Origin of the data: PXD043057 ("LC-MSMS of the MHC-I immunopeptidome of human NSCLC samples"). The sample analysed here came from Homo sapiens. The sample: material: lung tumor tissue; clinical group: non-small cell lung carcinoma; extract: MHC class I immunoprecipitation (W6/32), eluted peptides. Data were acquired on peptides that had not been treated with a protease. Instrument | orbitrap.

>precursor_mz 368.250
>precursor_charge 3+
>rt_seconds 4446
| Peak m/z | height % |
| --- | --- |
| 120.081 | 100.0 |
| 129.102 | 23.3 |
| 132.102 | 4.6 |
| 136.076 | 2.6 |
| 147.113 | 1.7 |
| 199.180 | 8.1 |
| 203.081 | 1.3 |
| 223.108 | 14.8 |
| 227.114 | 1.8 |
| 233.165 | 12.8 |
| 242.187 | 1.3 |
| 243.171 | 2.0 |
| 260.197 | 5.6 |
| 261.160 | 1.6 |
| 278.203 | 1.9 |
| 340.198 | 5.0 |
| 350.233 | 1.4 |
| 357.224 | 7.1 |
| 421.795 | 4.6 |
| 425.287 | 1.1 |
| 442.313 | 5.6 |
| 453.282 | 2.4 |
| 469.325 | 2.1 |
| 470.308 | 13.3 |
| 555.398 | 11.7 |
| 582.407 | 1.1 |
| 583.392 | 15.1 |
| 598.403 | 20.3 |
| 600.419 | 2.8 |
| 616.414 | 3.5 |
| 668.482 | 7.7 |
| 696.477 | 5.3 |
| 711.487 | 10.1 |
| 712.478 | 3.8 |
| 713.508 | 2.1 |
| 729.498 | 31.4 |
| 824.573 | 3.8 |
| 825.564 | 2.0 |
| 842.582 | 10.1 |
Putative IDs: {"FLKVLKLNK": "70%", "FLLLISKRL": "10%", "something unlisted": "20%"}
The fragments do not clearly separate these candidates.
Fragment ions (best match): 120.081 -> Imm-F | 729.498 -> b6 | 129.102 -> y1-H2O | 583.392 -> b5-H2O | 470.308 -> b4-H2O | 233.165 -> a2 | 842.582 -> b7 | 711.487 -> b6-H2O | 421.795 -> b7^2 | 712.478 -> b6-NH3 | 824.573 -> b7-H2O | 825.564 -> b7-NH3 | 147.113 -> y1 | 261.160 -> b2 | 242.187 -> internal LK